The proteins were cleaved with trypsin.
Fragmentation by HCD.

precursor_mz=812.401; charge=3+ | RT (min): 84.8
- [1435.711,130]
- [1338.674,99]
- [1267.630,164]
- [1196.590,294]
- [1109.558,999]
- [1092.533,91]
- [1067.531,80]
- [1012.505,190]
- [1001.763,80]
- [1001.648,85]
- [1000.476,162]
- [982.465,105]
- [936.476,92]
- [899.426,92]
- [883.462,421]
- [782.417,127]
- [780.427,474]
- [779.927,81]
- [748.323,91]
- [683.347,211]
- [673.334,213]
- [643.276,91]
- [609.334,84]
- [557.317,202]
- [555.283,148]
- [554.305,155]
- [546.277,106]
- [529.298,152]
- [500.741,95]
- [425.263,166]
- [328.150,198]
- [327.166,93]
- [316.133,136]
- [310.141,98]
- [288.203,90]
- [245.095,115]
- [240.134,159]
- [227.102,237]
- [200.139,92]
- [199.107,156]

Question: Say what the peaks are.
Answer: 288.203 (y2) | 425.263 (y3) | 554.305 (y4) | 683.347 (y5) | 782.417 (y6) | 883.462 (y7) | 1012.505 (y8) | 1109.558 (y9) | 555.283 (y9(2+)) | 1196.590 (y10) | 1267.630 (y11) | 1338.674 (y12) | 1435.711 (y13) | 673.334 (b7) | 899.426 (b9) | 1000.476 (b10) | 500.741 (b10(2+)) | 1092.533 (y9-NH3) | 546.277 (y9-H2O(2+)) | 609.334 (b7-CH4SO) | 936.476 (b10-CH4SO) | 982.465 (b10-H2O) | 199.107 (TP internal) | 200.139 (AK internal) | 227.102 (PE internal) | 240.134 (PAA internal) | 245.095 (PM[+15.9949] internal) | 310.141 (PET-H2O internal) | 316.133 (PM[+15.9949]A internal) | 327.166 (PAAS internal) | 328.150 (PET internal) | 643.276 (PM[+15.9949]APET internal)

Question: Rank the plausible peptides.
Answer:
1. ASAKPM[+15.9949]APETPAASPETVEEHIR 99%

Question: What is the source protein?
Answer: DUF2934 domain-containing protein (CT1201, Q8KD53), residues 59 to 81.